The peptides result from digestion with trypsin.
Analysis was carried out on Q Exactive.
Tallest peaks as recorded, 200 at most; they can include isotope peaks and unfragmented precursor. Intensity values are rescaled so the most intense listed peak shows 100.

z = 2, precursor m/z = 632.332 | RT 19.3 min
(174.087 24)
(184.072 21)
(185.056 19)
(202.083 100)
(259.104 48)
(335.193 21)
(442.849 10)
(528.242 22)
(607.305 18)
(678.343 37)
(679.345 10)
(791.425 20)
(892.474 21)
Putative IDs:
* NSGLTLASNATSK, probability 0.99
Theoretical neutral mass: 1262.6466 Da | Matched intensity: 91% | Residues whose order the peaks leave open: N1-S2, S8-A10, T11-K13
Annotated peaks:
mz,ion
174.087,a2
184.072,b2-H2O
185.056,b2-NH3
202.083,b2
259.104,b3
335.193,y3
607.305,y6
678.343,y7
679.345,y7 13C
791.425,y8
892.474,y9